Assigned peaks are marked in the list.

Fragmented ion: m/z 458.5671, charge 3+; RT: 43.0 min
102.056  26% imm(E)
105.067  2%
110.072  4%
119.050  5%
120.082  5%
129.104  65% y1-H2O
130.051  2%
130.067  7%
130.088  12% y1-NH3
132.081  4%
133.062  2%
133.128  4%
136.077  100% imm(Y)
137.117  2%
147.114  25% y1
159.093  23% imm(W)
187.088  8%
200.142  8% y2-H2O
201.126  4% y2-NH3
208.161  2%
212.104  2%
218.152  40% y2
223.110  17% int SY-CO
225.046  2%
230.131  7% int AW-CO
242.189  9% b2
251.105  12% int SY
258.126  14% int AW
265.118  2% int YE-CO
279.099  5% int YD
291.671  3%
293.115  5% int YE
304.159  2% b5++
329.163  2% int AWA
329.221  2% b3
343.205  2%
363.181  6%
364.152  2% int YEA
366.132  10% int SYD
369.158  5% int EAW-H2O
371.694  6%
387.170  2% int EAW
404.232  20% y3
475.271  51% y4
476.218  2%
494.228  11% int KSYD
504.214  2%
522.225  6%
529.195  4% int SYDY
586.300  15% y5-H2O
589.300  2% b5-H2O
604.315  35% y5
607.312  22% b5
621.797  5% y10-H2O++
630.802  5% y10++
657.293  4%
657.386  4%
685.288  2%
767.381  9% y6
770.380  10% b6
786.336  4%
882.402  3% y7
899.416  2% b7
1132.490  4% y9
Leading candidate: IKSYDYEAWAK
Confidence: 99%
Modifications: none
Elemental formula: C65H92N14O19
Calculated mass: 1372.6663 Da
Precursor error: +9.6 ppm
Bonds covered: 10 of 10
Protein: RNA polymerase II-associated protein 3 (RPAP3, Q9H6T3)
Position in protein: 85-95
Organism: Homo sapiens
Neutral mass: 1372.679 Da
Residues whose order the peaks leave open: none

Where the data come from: The material is from Homo sapiens. The sample: extract: whole proteome; method: triplex SILAC (light/medium/heavy), basic reversed-phase fractionation, Q Exactive; silac mix: light lenalidomide 1 uM, medium lenalidomide 10 uM, heavy DMSO; fraction: 02. The proteins were cleaved with trypsin. Fragmentation used: HCD.